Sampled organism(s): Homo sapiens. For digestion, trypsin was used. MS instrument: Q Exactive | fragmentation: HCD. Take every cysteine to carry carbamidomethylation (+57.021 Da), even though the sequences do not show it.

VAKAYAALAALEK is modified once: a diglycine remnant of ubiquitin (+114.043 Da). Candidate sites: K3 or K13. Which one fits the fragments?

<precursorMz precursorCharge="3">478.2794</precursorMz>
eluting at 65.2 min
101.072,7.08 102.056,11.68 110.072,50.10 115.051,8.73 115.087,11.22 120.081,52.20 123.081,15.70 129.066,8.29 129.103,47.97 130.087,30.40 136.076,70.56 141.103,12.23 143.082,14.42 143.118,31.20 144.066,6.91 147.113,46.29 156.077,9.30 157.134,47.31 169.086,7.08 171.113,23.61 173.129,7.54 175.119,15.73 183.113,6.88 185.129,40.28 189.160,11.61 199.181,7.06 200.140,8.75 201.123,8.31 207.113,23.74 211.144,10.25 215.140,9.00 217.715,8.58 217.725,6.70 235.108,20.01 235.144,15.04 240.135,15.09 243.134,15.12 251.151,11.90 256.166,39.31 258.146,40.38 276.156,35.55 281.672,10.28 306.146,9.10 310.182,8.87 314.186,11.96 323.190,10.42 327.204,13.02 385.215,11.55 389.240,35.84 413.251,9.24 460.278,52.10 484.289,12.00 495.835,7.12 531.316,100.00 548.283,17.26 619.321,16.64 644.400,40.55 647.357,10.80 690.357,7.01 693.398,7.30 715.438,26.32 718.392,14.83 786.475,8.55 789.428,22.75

Take y1 at 147.113, y4 at 460.278 and y5 at 531.316: this evidence fits K3 and not K13. Modification site K3, peptide VAK(+114.04)AYAALAALEK.

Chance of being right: 99%
Assignments: 147.113 y1; 276.156 y2; 389.240 y3; 460.278 y4; 531.316 y5; 644.400 y6; 715.438 y7; 786.475 y8; 171.113 b2; 413.251 b3; 484.289 b4; 647.357 b5; 718.392 b6; 789.428 b7; 129.103 y1-H2O; 130.087 y1-NH3; 258.146 y2-H2O; 143.118 a2; 115.087 AA-CO internal; 143.082 AA internal; 157.134 AL-CO internal; 185.129 AL internal; 207.113 AY-CO internal; 215.140 LE-CO internal; 235.108 AY internal; 243.134 LE internal; 256.166 AAL internal; 306.146 AYA internal; 314.186 AK(+114.04) internal; 327.204 AALA internal; 548.283 AK(+114.04)AY internal; 102.056 imm. E; 136.076 imm. Y